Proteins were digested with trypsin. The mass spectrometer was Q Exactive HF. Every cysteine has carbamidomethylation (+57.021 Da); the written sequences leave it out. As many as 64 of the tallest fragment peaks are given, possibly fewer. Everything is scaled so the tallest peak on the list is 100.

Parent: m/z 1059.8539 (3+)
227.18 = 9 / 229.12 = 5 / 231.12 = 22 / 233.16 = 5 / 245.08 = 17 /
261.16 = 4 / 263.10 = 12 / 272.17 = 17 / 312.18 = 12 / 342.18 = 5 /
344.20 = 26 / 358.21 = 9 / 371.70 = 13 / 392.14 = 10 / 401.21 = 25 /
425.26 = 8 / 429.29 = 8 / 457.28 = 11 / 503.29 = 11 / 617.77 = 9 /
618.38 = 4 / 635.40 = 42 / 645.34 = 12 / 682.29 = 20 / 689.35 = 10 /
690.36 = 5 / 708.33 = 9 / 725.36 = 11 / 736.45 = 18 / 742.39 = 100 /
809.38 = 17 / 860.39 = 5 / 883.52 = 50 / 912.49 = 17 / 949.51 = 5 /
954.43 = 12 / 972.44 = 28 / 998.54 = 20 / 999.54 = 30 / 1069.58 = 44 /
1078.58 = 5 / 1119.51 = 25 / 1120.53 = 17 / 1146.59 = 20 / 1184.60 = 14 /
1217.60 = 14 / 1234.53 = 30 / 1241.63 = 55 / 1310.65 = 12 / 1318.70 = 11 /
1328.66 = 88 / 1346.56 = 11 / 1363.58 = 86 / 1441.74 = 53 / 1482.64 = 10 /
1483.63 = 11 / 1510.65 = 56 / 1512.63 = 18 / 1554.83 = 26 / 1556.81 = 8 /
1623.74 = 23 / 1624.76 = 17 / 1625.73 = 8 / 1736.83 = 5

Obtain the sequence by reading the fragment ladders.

In neutral form, the 3+ precursor at m/z 1059.8539 has a mass of 3176.540 Da.

Beginning at water plus a proton (19.018), read the y ions from the C-terminus:
y2 312.18: +293.16 = a gap that fits H + R (order open)
y3 425.26: +113.08 = L/I
y5 635.40: +210.14 = a gap that fits L/I + P (order open)
y6 736.45: +101.05 = T
y7 883.52: +147.07 = F
y8 998.54: +115.02 = D
y9 1069.58: +71.04 = A
y10 1184.60: +115.02 = D
y11 1241.63: +57.03 = G
y12 1328.66: +87.03 = S
y13 1441.74: +113.08 = L/I
y14 1554.83: +113.09 = L/I
Remainder from the last y ion to MH+: 1622.72 = a gap that this step does not resolve

b ladder as read from the N-terminus, with a proton (1.007) as the base:
b2 229.12: +228.11 = a gap that fits D + L/I, or E + V, or M + P (order open)
b(n) 708.33: +479.21 = a gap that this step does not resolve
b(n) 809.38: +101.05 = T
b(n) 972.44: +163.06 = Y
b(n) 1119.51: +147.07 = F
b(n) 1234.53: +115.02 = D
b(n) 1363.58: +129.05 = E
b(n) 1510.65: +147.07 = F
b(n) 1623.74: +113.09 = L/I
b(n) 1736.83: +113.09 = L/I

So far the sequence reads [gap 228.11][gap 479.21]TYFDEFLLLSGDADFT[gap 210.14]L[gap 293.16], with masses in place of the unread parts. Leu and Ile weigh the same, so both are written L.

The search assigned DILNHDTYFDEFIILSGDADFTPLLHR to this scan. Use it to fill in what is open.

The gap of 228.11 is DI, calculated 228.111.
The gap of 479.21 is LNHD, calculated 479.213.
The gap of 210.14 is PL, calculated 210.137.
The gap of 293.16 is HR, calculated 293.160.
Whole peptide: calculated 3176.545 Da, measured 3176.540.

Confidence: 99%
Fragment annotation: y2 312.18; y3 425.26; y5 635.40; y6 736.45; y7 883.52; y8 998.54; y9 1069.58; y10 1184.60; y11 1241.63; y12 1328.66; y13 1441.74; y14 1554.83; b2 229.12; b6 708.33; b7 809.38; b8 972.44; b9 1119.51; b10 1234.53; b10++ 617.77; b11 1363.58; b11++ 682.29; b12 1510.65; b13 1623.74; b14 1736.83; y4-NH3++ 261.16; y5-NH3 618.38; y12-H2O 1310.65; b8-H2O 954.43; b11-NH3 1346.56; int(IL) 227.18; int(DE) 245.08; int(FD) 263.10; int(FDE) 392.14